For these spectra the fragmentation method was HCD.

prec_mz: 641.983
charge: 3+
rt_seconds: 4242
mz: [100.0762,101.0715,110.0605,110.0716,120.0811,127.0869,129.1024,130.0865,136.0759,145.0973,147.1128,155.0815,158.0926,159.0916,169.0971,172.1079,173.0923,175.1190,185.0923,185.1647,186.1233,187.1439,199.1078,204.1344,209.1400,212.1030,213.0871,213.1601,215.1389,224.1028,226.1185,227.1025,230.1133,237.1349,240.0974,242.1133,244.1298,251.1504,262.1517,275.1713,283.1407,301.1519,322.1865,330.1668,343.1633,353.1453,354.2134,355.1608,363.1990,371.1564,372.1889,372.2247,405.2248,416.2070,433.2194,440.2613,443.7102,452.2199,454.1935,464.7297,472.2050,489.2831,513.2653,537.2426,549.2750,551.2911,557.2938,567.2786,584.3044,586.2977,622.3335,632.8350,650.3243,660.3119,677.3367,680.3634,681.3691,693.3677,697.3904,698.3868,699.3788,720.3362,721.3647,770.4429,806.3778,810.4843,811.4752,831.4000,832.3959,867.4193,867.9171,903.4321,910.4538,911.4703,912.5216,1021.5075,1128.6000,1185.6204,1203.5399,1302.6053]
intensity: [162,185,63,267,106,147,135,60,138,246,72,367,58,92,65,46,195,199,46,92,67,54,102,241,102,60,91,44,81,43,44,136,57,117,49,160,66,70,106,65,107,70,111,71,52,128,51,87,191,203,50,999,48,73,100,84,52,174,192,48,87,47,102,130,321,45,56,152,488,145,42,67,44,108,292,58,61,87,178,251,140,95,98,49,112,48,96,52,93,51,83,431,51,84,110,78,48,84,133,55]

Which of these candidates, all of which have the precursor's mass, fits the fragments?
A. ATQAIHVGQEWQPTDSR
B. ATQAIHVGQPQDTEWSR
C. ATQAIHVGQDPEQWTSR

C, peptide ATQAIHVGQDPEQWTSR. Per candidate, the matched b and y ions number 9 for A, 9 for B and 16 for C.

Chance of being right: 99%
Fragment ions:
  175.12 y1
  262.15 y2
  363.20 y3
  549.28 y4
  677.34 y5
  806.38 y6
  903.43 y7
  452.22 y7²⁺
  1203.54 y10
  1302.61 y11
  720.34 y12²⁺
  173.09 b2
  301.15 b3
  372.19 b4
  622.33 b6
  1021.51 b10
  158.09 y1-NH3
  660.31 y5-NH3
  330.17 y5-H2O²⁺
  443.71 y7-NH3²⁺
  867.42 y15-H2O²⁺
  867.92 y15-NH3²⁺
  155.08 b2-H2O
  283.14 b3-H2O
  355.16 b4-NH3
  145.10 a2
  322.19 internal AIH
  101.07 imm. Q
  110.07 imm. H
  159.09 imm. W